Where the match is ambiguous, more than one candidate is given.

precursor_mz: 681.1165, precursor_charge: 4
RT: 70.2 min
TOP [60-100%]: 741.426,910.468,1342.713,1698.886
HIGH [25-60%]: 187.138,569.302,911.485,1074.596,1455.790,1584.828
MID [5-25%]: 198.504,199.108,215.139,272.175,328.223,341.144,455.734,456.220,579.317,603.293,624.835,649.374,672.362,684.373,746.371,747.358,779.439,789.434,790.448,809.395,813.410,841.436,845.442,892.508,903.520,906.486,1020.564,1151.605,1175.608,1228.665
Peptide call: RPSDIPLIQHANIENLPENYFLK
Estimated confidence: secure
Mods: none; Mass error: +3.0 ppm; Matched intensity: 59%; Bonds covered: 14 of 22; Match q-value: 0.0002; Protein match: N-acetyltransferase domain-containing protein (SMACR_05534, A0A8S8ZZ98)
Marked peaks:
ion	m/z
y5	684.37
y6	813.41
y7	910.47
y7^2+	455.73
b4	456.22
b5	569.30
b7	779.44
b8	892.51
b9	1020.56
b10^2+	579.32
b11	1228.67
b12	1342.71
b13	1455.79
b14	1584.83
b15	1698.89
b16^2+	906.49
b15-17^2+	841.44
int PEN	341.14

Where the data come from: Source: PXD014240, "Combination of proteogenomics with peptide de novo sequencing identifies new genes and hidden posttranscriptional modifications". This sample is of Sordaria macrospora origin. The sample: strain: R19027 (wild type); genotype: wild type; genome: PRJNA391581; material: mycelium; time: 7 days; medium: BMM liquid medium; method: trypsin digestion, pH 8. The proteins underwent trypsin digestion.